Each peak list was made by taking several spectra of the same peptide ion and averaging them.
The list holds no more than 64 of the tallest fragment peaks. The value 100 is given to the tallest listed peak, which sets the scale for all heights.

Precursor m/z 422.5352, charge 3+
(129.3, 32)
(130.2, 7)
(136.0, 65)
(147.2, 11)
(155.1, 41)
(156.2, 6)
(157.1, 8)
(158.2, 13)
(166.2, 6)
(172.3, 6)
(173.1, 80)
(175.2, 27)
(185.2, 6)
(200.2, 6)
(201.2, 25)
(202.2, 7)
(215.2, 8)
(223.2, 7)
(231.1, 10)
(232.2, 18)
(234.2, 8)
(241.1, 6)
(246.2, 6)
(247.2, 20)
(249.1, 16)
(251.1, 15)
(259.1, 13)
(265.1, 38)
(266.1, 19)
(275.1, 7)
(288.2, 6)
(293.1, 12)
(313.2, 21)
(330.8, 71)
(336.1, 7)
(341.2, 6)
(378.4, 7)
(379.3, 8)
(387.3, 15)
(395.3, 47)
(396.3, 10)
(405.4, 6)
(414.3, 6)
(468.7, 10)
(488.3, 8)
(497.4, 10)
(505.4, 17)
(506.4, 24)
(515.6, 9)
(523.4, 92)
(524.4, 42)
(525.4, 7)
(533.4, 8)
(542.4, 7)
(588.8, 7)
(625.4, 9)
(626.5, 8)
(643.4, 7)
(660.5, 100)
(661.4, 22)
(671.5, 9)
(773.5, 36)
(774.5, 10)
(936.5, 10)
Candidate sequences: {"AEEYLHQYGR": "confident"}
Modified residues: none; Monoisotopic mass: 1264.5836 Da; Matched intensity: 64%; Bonds covered: 8 of 9; Order not fixed by the main ion series: A1-E2
Assignments:
175.2  y1
232.2  y2
395.3  y3
523.4  y4
660.5  y5
330.8  y5^2
773.5  y6
387.3  y6^2
936.5  y7
468.7  y7^2
533.4  y8^2
201.2  b2
247.2  b4^2
158.2  y1-17
215.2  y2-17
505.4  y4-18
506.4  y4-17
643.4  y5-17
173.1  a2
136.0  immonium Y
396.3  y3 13C
524.4  y4 13C
661.4  y5 13C
774.5  y6 13C

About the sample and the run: This one is from Zea mays. Ions fragmented via HCD. Fragments were measured at unit resolution, so match them within 0.5 m/z.